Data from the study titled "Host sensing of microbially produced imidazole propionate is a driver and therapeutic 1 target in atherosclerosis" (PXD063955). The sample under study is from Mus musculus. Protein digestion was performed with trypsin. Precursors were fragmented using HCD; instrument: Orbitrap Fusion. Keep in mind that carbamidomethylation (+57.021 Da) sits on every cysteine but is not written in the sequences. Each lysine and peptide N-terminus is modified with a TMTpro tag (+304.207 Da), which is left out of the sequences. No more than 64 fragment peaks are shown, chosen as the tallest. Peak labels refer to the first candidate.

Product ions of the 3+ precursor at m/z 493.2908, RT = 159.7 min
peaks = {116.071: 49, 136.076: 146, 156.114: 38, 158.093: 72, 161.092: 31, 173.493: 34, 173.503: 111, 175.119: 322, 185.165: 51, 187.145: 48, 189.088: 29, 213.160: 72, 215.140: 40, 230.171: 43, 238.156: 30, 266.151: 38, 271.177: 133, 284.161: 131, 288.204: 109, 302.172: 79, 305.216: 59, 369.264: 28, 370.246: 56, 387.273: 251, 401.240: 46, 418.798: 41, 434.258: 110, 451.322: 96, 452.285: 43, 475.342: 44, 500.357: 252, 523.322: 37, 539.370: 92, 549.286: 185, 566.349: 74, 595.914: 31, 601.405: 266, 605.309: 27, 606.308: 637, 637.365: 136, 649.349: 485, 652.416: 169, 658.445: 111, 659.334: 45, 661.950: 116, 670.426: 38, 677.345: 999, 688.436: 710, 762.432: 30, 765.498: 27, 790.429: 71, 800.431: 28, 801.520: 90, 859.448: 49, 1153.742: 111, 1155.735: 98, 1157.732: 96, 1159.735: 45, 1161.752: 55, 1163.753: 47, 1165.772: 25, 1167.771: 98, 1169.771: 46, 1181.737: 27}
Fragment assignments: {"y1": 175.119, "y2": 288.204, "y3": 387.273, "y4": 500.357, "y5": 601.405, "y6": 688.436, "y7": 801.520, "b1": 434.258, "b2": 549.286, "b3": 606.308, "b4": 677.345, "b5": 790.429, "y1-NH3": 158.093, "y2-NH3": 271.177, "y3-H2O": 369.264, "y3-NH3": 370.246, "y6-H2O": 670.426, "b4-H2O": 659.334, "b6-H2O": 859.448, "a4": 649.349, "a5": 762.432, "int(ST-CO)": 161.092, "int(IV-CO)": 185.165, "int(TI-CO)": 187.145, "int(ST)": 189.088, "int(IV)": 213.160, "int(TI)": 215.140, "int(IST-H2O)": 284.161, "int(IST)": 302.172, "int(STIV)": 401.240, "tag ion": 305.216}
Sequence: EDGAISTIVLR
Match confidence: 99%
Calculated mass: 1476.8472 Da
Error: +2.2 ppm
Matched intensity: 71%
Observed mass: 1476.851 Da
Residues whose order the peaks leave open: none